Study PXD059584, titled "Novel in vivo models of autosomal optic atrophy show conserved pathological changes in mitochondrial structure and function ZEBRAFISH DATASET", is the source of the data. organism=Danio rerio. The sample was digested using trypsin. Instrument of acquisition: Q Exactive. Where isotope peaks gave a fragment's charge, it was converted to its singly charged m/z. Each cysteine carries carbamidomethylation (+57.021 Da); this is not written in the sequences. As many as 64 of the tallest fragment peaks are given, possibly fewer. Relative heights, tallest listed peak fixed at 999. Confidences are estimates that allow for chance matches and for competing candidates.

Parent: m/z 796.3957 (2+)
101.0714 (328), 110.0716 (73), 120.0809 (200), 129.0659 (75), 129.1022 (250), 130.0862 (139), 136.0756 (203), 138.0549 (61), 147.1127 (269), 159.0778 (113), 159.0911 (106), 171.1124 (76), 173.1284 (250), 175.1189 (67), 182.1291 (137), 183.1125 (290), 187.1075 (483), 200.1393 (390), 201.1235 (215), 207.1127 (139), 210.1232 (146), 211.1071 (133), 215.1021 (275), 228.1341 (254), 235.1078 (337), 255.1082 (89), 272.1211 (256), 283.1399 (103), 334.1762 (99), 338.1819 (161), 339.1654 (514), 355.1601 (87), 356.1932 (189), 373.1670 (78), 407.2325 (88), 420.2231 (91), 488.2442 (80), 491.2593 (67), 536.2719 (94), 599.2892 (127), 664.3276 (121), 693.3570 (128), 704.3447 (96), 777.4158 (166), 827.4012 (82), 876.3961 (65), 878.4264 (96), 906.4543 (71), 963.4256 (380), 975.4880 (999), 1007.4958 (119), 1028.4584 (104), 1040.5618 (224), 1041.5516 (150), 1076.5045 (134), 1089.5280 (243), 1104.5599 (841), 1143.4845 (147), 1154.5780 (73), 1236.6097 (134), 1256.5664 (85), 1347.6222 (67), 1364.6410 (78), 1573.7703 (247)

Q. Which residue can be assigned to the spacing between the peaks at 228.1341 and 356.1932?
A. The gap equals 128.0591 and corresponds to glutamine (Q), which has a residue mass of 128.0586.

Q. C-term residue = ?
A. Lysine (K).

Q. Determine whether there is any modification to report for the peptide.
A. None.

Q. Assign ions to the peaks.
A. {"y(1)": 147.1127, "y(3)": 420.2231, "y(4)": 491.2593, "y(6)": 693.3570, "y(8)": 878.4264, "y(9)": 975.4880, "y(9)^2": 488.2442, "y(10)": 1089.5280, "y(11)": 1236.6097, "y(12)": 1364.6410, "b(2)": 228.1341, "b(3)": 356.1932, "y(1)-H2O": 129.1022, "y(1)-NH3": 130.0862, "y(10)-H2O^2": 536.2719, "y(12)-NH3": 1347.6222, "b(2)-H2O": 210.1232, "b(2)-NH3": 211.1071, "b(3)-H2O": 338.1819, "b(3)-NH3": 339.1654, "b(5)-H2O": 599.2892, "a(1)": 101.0714, "a(2)": 200.1393, "int(AS)": 159.0778, "int(PGQ)": 283.1399, "immonium F": 120.0809, "immonium W": 159.0911}

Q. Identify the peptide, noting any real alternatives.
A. QVQFNPGQTTASWK (very high, 99%)